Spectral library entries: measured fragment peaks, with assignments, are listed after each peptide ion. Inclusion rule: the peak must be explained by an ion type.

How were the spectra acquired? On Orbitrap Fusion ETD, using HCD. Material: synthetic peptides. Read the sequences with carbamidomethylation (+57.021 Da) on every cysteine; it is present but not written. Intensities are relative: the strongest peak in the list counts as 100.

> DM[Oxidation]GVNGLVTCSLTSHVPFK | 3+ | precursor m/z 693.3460
```text
Mz 399.224 Int 100 [y7-H2O++]
Mz 391.234 Int 94 [y3]
Mz 120.081 Int 61 [imm F]
Mz 129.102 Int 52 [y1-H2O]
Mz 1276.636 Int 47 [y11]
Mz 830.431 Int 44 [y15++]
Mz 371.229 Int 43 [int. GLVT]
Mz 263.070 Int 43 [b2]
Mz 1015.553 Int 35 [y9]
Mz 147.112 Int 35 [y1]
Mz 320.091 Int 32 [b3]
Mz 908.479 Int 28 [y17++]
Mz 815.446 Int 28 [y7]
Mz 1175.587 Int 26 [y10]
Mz 285.155 Int 25 [int. NGL]
Mz 638.822 Int 16 [y11++]
Mz 110.071 Int 15 [imm H]
Mz 688.354 Int 14 [y12++]
Mz 886.400 Int 13 [b9-NH3]
Mz 199.071 Int 12 [b2-CH4SO]
Mz 130.086 Int 12 [y1-NH3]
```
Match probability: 90%

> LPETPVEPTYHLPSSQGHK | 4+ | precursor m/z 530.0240
```text
Mz 676.341 Int 100 [y12++]
Mz 740.368 Int 74 [y7]
Mz 637.355 Int 50 [b6]
Mz 441.234 Int 33 [b4]
Mz 102.055 Int 30 [imm E]
Mz 731.859 Int 30 [y13-H2O++]
Mz 451.230 Int 24 [y12+++]
Mz 612.312 Int 24 [int. PTYHL]
Mz 538.288 Int 21 [b5]
Mz 328.150 Int 20 [int. PET]
Mz 499.231 Int 17 [int. PTYH]
Mz 667.337 Int 17 [y12-H2O++]
Mz 110.072 Int 16 [imm H]
Mz 853.452 Int 15 [y8]
Mz 370.688 Int 15 [y7++]
Mz 524.269 Int 13 [int. PETPV]
Mz 520.280 Int 12 [b5-H2O]
Mz 627.818 Int 12 [y11++]
Mz 147.113 Int 11 [y1]
Mz 632.808 Int 11 [b11++]
Mz 609.370 Int 11 [a6]
Mz 129.102 Int 10 [y1-H2O]
Mz 199.108 Int 10 [int. TP]
Mz 577.292 Int 10 [y10++]
Mz 310.140 Int 10 [int. PET-H2O]
Mz 326.173 Int 10 [int. PVE]
Mz 136.076 Int 9 [imm Y]
Mz 722.355 Int 8 [y7-H2O]
Mz 495.760 Int 8 [y9++]
Mz 251.151 Int 8 [int. HL]
Mz 211.144 Int 8 [b2]
Mz 227.102 Int 7 [int. PE]
Mz 423.222 Int 7 [b4-H2O]
Mz 445.225 Int 7 [y16++++]
Mz 766.403 Int 7 [b7]
Mz 643.318 Int 6 [y6]
Mz 183.149 Int 6 [a2]
```
Match probability: 99%

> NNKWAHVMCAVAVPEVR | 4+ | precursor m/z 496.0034
```text
Mz 500.283 Int 100 [y4]
Mz 606.773 Int 46 [b10++]
Mz 250.645 Int 36 [y4++]
Mz 274.187 Int 21 [y2]
Mz 656.307 Int 20 [b11++]
Mz 670.391 Int 18 [y6]
Mz 571.253 Int 17 [b9++]
Mz 110.072 Int 15 [imm H]
Mz 692.328 Int 10 [b12++ isotope]
Mz 403.231 Int 8 [y3]
Mz 691.823 Int 8 [b12++]
Mz 491.241 Int 8 [b8++]
Mz 599.351 Int 7 [y5]
Mz 175.119 Int 7 [y1]
Mz 598.267 Int 6 [b10-NH3++]
Mz 227.103 Int 6 [int. PE]
Mz 823.457 Int 5 [y8-NH3]
Mz 229.094 Int 3 [b2]
Mz 483.257 Int 2 [y4-NH3]
Mz 133.043 Int 2 [imm C(cam)]
Mz 212.067 Int 2 [b2-NH3]
Mz 683.320 Int 2 [b12-NH3++]
Mz 159.091 Int 2 [imm W]
```
Match probability: 99%

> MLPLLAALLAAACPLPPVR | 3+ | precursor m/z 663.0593
```text
Mz 678.429 Int 100 [y6]
Mz 468.292 Int 49 [y4]
Mz 217.137 Int 38 [a2]
Mz 838.462 Int 28 [y7]
Mz 245.131 Int 17 [b2]
Mz 133.043 Int 16 [imm C(cam)]
Mz 579.385 Int 16 [int. PLLAAL]
Mz 909.489 Int 16 [y8]
Mz 211.144 Int 16 [int. LP]
Mz 183.149 Int 16 [int. LP-CO]
Mz 980.531 Int 13 [y9]
Mz 234.650 Int 13 [y4++]
Mz 324.227 Int 13 [int. LPL]
Mz 823.522 Int 12 [b8]
Mz 339.714 Int 11 [y6++]
Mz 710.416 Int 10 [b7]
Mz 419.728 Int 9 [y7++]
Mz 1051.551 Int 9 [y10]
Mz 175.117 Int 8 [y1]
Mz 504.313 Int 7 [int. PLPPV]
Mz 466.296 Int 7 [int. PLLAA]
Mz 227.172 Int 6 [int. LL]
Mz 369.247 Int 4 [int. LLAA]
Mz 371.238 Int 3 [y3]
Mz 395.262 Int 3 [int. PLLA]
Mz 294.179 Int 3 [int. PPV]
Mz 451.262 Int 3 [y4-NH3]
Mz 185.127 Int 3 [int. LA]
Mz 581.374 Int 3 [y5]
```
Match probability: 99%